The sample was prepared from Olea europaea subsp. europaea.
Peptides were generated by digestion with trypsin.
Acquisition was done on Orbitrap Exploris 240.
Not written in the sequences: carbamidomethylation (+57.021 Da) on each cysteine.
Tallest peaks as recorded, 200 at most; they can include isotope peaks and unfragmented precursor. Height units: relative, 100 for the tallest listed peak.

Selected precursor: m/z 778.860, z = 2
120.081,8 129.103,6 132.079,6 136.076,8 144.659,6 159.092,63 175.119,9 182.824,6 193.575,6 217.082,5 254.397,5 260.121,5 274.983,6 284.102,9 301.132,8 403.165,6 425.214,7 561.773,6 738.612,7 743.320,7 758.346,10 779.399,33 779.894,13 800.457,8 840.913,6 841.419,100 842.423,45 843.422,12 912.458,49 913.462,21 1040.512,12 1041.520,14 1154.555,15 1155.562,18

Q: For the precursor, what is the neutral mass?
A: The expression (m/z − 1.00728) × 2 evaluates to 1555.705 Da.

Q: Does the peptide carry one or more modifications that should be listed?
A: No, nothing to report.

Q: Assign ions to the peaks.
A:
ion	m/z
y1+ +R	175.119
y3+ +SY	425.214
y7+	841.419
y8+ +A	912.458
y9+ +Q	1040.512
y10+ +N	1154.555
b2+ +TD	217.082
b3+ +W	403.165
int. WN	301.132
imm F	120.081
imm Y	136.076
imm W	159.092
y7+ 13C	842.423
y7+ 13C2	843.422
y8+ 13C	913.462
y9+ 13C	1041.520
y10+ 13C	1155.562

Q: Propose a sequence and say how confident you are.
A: TDWNQAPFTASYR
Match probability: 0.99